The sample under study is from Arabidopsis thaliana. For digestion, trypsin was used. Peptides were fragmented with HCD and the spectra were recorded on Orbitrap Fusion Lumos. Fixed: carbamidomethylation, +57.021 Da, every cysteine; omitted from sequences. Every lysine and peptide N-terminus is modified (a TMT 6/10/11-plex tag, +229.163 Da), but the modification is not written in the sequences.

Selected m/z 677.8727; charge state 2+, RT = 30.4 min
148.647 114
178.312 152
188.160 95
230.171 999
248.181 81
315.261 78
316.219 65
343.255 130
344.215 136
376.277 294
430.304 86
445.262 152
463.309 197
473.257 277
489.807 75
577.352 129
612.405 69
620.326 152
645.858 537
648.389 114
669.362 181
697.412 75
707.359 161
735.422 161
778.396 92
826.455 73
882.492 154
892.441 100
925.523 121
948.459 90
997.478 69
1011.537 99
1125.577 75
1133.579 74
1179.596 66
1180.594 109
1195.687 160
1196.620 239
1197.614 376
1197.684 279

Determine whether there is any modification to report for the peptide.
No, there is none to report.

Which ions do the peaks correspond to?
tag ion at 230.171, y1 at 376.277, b2 at 473.257, y2 at 463.309, precursor-NH3(2+) at 669.362, y5 at 735.422, b4 at 707.359, y6 at 882.492, a2 at 445.262, b3 at 620.326, b1 at 344.215, y3 at 577.352, y4 at 648.389, b6 at 892.441, y7 at 1011.537, b5 at 778.396, a1 at 316.219

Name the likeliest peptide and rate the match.
NEFSANSK (99%)